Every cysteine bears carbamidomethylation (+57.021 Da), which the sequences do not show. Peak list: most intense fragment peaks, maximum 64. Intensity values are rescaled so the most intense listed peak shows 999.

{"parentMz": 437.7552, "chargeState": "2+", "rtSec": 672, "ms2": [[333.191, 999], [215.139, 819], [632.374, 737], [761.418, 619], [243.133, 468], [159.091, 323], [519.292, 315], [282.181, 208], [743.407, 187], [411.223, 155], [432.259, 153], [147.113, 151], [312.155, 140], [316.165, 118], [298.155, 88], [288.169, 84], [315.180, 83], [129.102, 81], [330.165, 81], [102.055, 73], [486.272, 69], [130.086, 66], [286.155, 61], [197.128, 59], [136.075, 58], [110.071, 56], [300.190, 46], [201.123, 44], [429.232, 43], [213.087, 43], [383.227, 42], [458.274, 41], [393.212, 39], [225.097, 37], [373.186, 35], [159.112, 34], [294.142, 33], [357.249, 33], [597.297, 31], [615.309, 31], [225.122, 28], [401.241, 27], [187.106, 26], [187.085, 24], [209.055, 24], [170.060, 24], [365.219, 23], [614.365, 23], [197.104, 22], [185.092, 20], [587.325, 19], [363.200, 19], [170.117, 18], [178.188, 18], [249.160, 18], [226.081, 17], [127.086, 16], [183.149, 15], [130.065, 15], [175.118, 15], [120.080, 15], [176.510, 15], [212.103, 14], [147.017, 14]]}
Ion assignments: 147.113 -> y1, 333.191 -> y2, 432.259 -> y3, 519.292 -> y4, 632.374 -> y5, 761.418 -> y6, 243.133 -> b2, 129.102 -> y1-H2O, 130.086 -> y1-NH3, 315.180 -> y2-H2O, 316.165 -> y2-NH3, 614.365 -> y5-H2O, 743.407 -> y6-H2O, 225.122 -> b2-H2O, 215.139 -> a2, 159.112 -> internal-SV-CO, 187.106 -> internal-SV, 201.123 -> internal-LS, 282.181 -> internal-LSV-H2O, 286.155 -> internal-VW, 300.190 -> internal-LSV, 312.155 -> internal-ELS-H2O, 330.165 -> internal-ELS, 373.186 -> internal-SVW, 429.232 -> internal-ELSV, 486.272 -> internal-LSVW, 102.055 -> imm(E), 159.091 -> imm(W)
Peptide call: IELSVWK (confidence 0.99)
Error: -0.2 ppm; Backbone bonds with an ion: 6 of 6; Neutral mass: 873.496 Da; Order not shown by the fragments: none

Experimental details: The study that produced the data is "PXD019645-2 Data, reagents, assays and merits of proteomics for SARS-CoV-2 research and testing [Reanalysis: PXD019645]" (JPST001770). Enzyme: trypsin. Source instrument: Orbitrap Fusion Lumos.